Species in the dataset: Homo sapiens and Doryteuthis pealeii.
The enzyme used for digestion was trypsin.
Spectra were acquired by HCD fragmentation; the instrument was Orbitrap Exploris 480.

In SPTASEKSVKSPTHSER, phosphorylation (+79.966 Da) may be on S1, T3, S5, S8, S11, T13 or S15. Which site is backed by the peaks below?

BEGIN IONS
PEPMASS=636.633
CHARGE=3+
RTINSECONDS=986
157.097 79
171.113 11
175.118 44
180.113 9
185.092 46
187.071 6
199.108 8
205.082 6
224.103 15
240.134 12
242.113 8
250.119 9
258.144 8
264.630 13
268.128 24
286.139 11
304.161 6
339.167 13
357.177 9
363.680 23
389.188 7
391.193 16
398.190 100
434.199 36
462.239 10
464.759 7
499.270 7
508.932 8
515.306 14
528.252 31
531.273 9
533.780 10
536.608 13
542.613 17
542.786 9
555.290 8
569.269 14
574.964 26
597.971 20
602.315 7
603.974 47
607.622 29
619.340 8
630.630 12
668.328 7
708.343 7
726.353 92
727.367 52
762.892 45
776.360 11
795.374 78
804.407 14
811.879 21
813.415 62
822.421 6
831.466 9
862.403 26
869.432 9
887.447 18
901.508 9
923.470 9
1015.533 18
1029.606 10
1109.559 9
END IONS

The site is S11: SPTASEKSVKS[+79.9663]PTHSER. Localization to S11 is in line with y(6)²⁺ at 363.680 and y(6) at 726.353; localization to T13 is not. With the modification on S11 there is a fit to b(9) at 887.447 and b(10) at 1015.533; with it on S8 there is not. The ions y(6)²⁺ at 363.680, y(4) at 528.252 and y(6) at 726.353 fit S11 and not S15.

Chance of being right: 99%
What each peak is: y(1) = 175.118, y(2) = 304.161, y(3) = 391.193, y(4) = 528.252, y(4)²⁺ = 264.630, y(6) = 726.353, y(6)²⁺ = 363.680, y(11)²⁺ = 668.328, y(13)²⁺ = 776.360, y(14)²⁺ = 811.879, y(15)²⁺ = 862.403, y(16)³⁺ = 607.622, b(2) = 185.092, b(3) = 286.139, b(4) = 357.177, b(9) = 887.447, b(10) = 1015.533, y(6)-H2O = 708.343, y(7)-H3PO4 = 795.374, y(7)-H3PO4²⁺ = 398.190, y(8)-H3PO4 = 923.470, y(8)-H3PO4²⁺ = 462.239, y(10)-H3PO4 = 1109.559, y(10)-H3PO4²⁺ = 555.290, y(11)-H3PO4²⁺ = 619.340, y(13)-H3PO4²⁺ = 727.367, y(14)-H3PO4²⁺ = 762.892, y(15)-H3PO4²⁺ = 813.415, b(3)-H2O = 268.128, b(4)-H2O = 339.167, b(9)-H2O = 869.432, b(10)-H2O²⁺ = 499.270, b(11)-H3PO4²⁺ = 542.786, a(2) = 157.097, a(3) = 258.144, parent-H3PO4³⁺ = 603.974, parent-H2O³⁺ = 630.630, PT-CO internal = 171.113, PT internal = 199.108